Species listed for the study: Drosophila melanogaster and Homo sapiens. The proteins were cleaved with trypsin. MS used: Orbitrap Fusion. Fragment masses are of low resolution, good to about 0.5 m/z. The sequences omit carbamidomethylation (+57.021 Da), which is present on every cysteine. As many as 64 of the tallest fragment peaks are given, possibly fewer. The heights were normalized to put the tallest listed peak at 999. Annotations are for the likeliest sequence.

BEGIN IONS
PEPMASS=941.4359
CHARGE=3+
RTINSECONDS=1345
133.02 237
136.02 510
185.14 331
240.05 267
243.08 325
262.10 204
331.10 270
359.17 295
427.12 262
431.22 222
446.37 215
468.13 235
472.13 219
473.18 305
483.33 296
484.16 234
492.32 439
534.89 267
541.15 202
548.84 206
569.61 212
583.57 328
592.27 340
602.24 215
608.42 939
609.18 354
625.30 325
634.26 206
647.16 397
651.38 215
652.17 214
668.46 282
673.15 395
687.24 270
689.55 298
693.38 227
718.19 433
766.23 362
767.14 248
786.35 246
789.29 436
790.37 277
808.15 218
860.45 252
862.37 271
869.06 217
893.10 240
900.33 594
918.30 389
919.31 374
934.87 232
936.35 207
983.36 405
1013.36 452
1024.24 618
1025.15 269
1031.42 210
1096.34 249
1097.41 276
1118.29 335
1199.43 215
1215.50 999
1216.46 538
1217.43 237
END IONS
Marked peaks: y12 at 1215.50, y12++ at 608.42, y12 iso1 at 1216.46, imm(Y) at 136.02, b9++ at 492.32, y8 at 789.29, y7 at 718.19, b9 at 983.36, y6 at 647.16, y9 at 918.30, b7 at 766.23, b11++ at 592.27, y11 at 1118.29, y8 iso1 at 790.37, b3 at 331.10, b10 at 1096.34, b4 at 468.13, y4 at 431.22, y10 at 1031.42, b10++ at 548.84
Putative peptide: MAQHLANCGLSTCYPSLEAASENAVK
Confidence: almost certain, 99%
Calculated monoisotopic mass: 2821.2833 Da; Precursor error: +0.9 ppm; Share of listed intensity explained: 40%; Protein: Relative of woc, isoform C (row, A0A0B4KER0); Location: 1054-1079; Taxon: Drosophila melanogaster; Measured neutral mass: 2821.286 Da